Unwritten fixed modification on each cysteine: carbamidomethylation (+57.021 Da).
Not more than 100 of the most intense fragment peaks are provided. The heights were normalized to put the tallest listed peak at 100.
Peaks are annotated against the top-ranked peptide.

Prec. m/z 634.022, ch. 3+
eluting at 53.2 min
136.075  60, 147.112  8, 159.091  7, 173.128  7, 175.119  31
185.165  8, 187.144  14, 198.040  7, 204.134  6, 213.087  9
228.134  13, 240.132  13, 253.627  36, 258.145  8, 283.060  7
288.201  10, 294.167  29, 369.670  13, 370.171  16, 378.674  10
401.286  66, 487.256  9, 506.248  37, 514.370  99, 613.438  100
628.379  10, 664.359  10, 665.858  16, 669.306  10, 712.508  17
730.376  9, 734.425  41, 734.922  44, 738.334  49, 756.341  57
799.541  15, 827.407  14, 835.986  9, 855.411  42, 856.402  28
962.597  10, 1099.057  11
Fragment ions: 175.119 y1 +R, 288.201 y2 +L, 401.286 y3 +L, 514.370 y4 +L, 613.438 y5 +V, 712.508 y6 +V, 799.541 y7 +S, 962.597 y8 +Y, 734.425 y12++, 213.087 int. PD, 294.167 int. RH, 506.248 int. RHPD, 136.075 imm Y, 734.922 y12++ isotope
Possible identities:
- [Acetyl]-YARRHPDYSVVLLLR (very high)
Modified residues: acetylation on the N-terminus | Formula: C87H138N26O22 | Monoisotopic mass: 1899.0479 Da | Matched intensity: 56% | Backbone bonds with an ion: 9 of 14

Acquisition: Biological source: Homo sapiens. Sample details: material: urine; method: MStern blot, Q Exactive, 75 min gradient, DDA. The technique used to fragment the peptides was HCD.